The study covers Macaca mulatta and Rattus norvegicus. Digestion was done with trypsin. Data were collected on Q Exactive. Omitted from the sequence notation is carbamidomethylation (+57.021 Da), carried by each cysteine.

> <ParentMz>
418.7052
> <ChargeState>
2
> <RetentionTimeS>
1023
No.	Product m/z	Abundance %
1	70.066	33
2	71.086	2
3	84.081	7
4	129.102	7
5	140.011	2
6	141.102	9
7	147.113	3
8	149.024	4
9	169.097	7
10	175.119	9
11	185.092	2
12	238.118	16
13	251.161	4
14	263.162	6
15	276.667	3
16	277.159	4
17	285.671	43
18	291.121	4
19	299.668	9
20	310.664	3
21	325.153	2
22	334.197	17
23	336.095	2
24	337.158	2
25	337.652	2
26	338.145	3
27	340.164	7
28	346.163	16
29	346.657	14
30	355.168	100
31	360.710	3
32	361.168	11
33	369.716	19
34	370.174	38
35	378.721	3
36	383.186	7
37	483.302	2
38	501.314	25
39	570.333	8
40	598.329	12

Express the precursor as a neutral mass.
The neutral mass is 835.396 Da, from (m/z − 1.00728) × 2.

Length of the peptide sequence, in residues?
The peptide has 7 residues.

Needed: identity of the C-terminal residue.
R (arginine).

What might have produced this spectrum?
APS(ph)PTKR
Confidence in the match: highly likely
Other candidates: -

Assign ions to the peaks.
immonium P at 70.066; immonium K-NH3 at 84.081; a_2 at 141.102; b_2 at 169.097; y_1 at 175.119; b_3-H3PO4 at 238.118; y_4++ at 251.161; y_5-H3PO4++ at 285.671; y_6-H3PO4++ at 334.197; b_3 at 336.095; p-H3PO4++ at 369.716; y_6++ at 383.186; y_4-H2O at 483.302; y_4 at 501.314; y_5-H3PO4 at 570.333

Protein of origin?
RNA-binding protein with serine-rich domain 1 (Rnps1, Q6AYK1, Rattus norvegicus), residues 25 to 31; number of other genes with the same peptide: 4.

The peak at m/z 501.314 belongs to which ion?
You are looking at y_4 at m/z 501.314, which corresponds to the last 4 residues (PTKR), charge 1+.

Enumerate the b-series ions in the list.
b2 and b3.